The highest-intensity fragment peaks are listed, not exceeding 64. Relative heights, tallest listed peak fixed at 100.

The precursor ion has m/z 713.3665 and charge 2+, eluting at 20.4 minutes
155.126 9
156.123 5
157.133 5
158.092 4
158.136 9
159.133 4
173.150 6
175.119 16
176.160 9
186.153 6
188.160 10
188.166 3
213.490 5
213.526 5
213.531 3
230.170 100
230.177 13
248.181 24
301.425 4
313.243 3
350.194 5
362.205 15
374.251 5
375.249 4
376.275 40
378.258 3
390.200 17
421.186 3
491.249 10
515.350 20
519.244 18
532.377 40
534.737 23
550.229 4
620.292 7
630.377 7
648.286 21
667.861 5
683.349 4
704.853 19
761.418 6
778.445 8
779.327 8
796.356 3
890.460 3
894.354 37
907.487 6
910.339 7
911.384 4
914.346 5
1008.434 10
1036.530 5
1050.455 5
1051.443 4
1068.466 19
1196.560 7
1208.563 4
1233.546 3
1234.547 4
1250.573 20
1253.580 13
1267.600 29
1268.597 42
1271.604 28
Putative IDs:
  [+229.1629]-C[+57.0215]EEMDRK[+229.1629]	confident
Mods: a TMT 6/10/11-plex tag on the N-terminus, carbamidomethylation on C1 and a TMT 6/10/11-plex tag on K7
Elemental formula: C52[13C]8H102N14[15N]2O19S2
Precursor mass error: +1.9 ppm
Bonds covered: 6 of 6
Observed mass: 1424.718 Da
Stretches of unproven order: none
Peak assignments:
intact tag: 230.170
a1: 362.205
y1: 376.275
b1: 390.200
a2: 491.249
y2-NH3: 515.350
b2: 519.244
y2: 532.377
a3: 620.292
y3-NH3: 630.377
b3: 648.286
precursor-NH3++: 704.853
y4-NH3: 761.418
y4: 778.445
b4: 779.327
y5-NH3: 890.460
b5: 894.354
y5: 907.487
y6: 1036.530
b6: 1050.455

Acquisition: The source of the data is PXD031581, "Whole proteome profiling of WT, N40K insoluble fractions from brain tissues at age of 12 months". In terms of species, the sample is from Mus musculus. Recorded for this sample: run type: fraction series; material: hippocampus; time: 12 months of age; extract: RIPA-insoluble fraction (8 M urea, 2% SDS); tmt mix: wild type and N40K transgenic; fraction: 25. Proteolysis was carried out with trypsin. Peptides were fragmented with HCD and the spectra were recorded on Q Exactive HF.